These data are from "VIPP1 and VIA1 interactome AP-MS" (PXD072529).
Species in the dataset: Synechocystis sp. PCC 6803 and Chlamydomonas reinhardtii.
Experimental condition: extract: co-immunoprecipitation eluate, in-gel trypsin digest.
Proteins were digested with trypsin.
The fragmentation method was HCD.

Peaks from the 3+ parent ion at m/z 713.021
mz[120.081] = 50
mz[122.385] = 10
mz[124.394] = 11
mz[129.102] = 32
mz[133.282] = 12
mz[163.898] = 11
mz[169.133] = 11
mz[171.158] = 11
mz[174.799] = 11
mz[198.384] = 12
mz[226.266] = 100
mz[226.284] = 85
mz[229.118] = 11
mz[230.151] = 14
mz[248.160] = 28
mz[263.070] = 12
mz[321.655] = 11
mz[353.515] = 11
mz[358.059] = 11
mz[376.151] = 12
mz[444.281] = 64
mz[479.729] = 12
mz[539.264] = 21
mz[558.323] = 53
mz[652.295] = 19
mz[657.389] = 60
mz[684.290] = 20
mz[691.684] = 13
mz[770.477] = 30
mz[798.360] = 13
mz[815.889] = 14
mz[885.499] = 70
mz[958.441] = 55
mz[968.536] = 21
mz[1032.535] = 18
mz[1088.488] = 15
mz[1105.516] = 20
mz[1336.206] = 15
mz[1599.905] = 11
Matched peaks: 248.160: y_2; 444.281: y_4; 558.323: y_5; 657.389: y_6; 770.477: y_7; 885.499: y_8; 1032.535: y_9; 129.102: b_2(2+); 958.441: b_8; 479.729: b_8(2+); 1105.516: b_9; 684.290: b_11(2+); 230.151: y_2-H2O; 968.536: y_9-CH4SO; 1088.488: b_9-NH3; 691.684: precursor-CH4SO(3+); 229.118: internal VE; 263.070: internal M(ox)D; 376.151: internal M(ox)DL; 120.081: imm F
Best candidate: KKVEEDDNFM(ox)DLVNPVTK (confident, 99%)
Formula: C92H149N23O33S
Explained intensity: 60%
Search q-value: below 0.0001
From protein: glutamate--tRNA ligase (CHLRE_11g467547v5, A8JF35)
Location: 678-695
Measured neutral mass: 2136.041 Da
Stretches of unproven order: V3-N8, P15-V16, T17-K18